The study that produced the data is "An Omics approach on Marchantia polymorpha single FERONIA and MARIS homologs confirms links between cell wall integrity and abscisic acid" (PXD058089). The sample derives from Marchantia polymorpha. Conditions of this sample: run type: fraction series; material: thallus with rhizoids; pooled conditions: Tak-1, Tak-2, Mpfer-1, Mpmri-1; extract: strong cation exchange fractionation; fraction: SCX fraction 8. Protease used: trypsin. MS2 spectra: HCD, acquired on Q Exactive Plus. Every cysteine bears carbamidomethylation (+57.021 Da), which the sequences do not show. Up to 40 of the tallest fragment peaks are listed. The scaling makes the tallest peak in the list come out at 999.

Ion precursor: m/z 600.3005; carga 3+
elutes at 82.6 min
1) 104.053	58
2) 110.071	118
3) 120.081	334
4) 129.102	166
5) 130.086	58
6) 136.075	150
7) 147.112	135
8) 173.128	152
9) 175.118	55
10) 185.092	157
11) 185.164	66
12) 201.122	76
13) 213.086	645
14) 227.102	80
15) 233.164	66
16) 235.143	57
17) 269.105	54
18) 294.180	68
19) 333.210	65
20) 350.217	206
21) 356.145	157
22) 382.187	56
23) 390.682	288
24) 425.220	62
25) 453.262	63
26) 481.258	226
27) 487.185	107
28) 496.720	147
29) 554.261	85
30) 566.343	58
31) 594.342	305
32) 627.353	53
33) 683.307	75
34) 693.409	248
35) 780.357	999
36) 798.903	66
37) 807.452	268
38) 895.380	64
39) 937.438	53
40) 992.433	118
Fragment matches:
104.053 → immonium M
110.071 → immonium H
120.081 → immonium F
129.102 → y1-H2O
130.086 → y1-NH3
147.112 → y1
185.092 → internal PD-CO
185.164 → a2
213.086 → internal PD
227.102 → internal PE
269.105 → internal HM
294.180 → y2
350.217 → b3
356.145 → internal PEE
382.187 → internal HML
390.682 → y6(2+)
425.220 → y3
453.262 → a4
481.258 → b4
487.185 → internal PEEM
496.720 → y8(2+)
554.261 → y4
566.343 → a5
594.342 → b5
683.307 → y5
693.409 → b6
780.357 → y6
807.452 → b7
895.380 → y7
992.433 → y8
Proposed peptide: LVHMLVNPDPEEMFK
Certainty: 99%
Modified residues: none
Intensity explained: 87%
Cleavages seen: 12 of 14
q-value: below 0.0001